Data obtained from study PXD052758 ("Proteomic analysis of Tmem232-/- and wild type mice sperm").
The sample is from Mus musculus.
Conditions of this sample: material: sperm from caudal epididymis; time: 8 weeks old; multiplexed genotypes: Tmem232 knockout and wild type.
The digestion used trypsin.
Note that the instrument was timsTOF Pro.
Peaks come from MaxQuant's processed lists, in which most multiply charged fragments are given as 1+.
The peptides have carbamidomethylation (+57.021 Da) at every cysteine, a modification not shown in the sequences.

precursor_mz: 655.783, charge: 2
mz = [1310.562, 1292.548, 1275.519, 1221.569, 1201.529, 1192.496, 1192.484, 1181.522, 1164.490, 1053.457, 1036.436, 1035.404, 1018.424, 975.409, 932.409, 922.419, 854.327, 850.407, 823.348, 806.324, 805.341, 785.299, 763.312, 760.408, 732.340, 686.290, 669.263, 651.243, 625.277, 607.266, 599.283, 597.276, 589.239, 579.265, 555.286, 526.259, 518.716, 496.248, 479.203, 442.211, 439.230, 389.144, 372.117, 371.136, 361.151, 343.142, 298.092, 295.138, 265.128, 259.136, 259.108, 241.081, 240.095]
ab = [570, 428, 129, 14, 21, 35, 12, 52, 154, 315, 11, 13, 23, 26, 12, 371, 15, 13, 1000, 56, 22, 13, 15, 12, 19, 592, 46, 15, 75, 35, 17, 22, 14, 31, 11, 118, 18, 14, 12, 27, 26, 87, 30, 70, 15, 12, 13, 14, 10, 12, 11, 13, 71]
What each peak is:
y3 +YTR 439.230
y4 +S 526.259
y5 +C 686.290
y6 +H 823.348
y7 +V 922.419
y8 +M 1053.457
y9 +Q 1181.522
b3 +EQM 389.144
b5 +VH 625.277
b6 +C 785.299
b8 +SY 1035.404
y2-NH3 259.136
y5-NH3 669.263
y6-H2O 805.341
y6-NH3 806.324
y8-NH3 1036.436
y8-NH3++ 518.716
y9-NH3 1164.490
b2-H2O 240.095
b2-NH3 241.081
b3-H2O 371.136
b3-NH3 372.117
b5-H2O 607.266
b7-H2O 854.327
a3 361.151
a5 597.276
precursor 1310.562
Ranked matches:
1. EQMVHCSYTR (prob. 0.99)
Elemental formula: C53H83N17O18S2 | Cleavages seen: 8 of 9 | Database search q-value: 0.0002 | Protein match: Lymphocyte antigen 6 complex locus protein G5c (Ly6g5c, Q8K1T5) | Position in protein: 110-119 | Protein's organism: Mus musculus | Measured neutral mass: 1309.551 Da | Order not shown by the fragments: T9-R10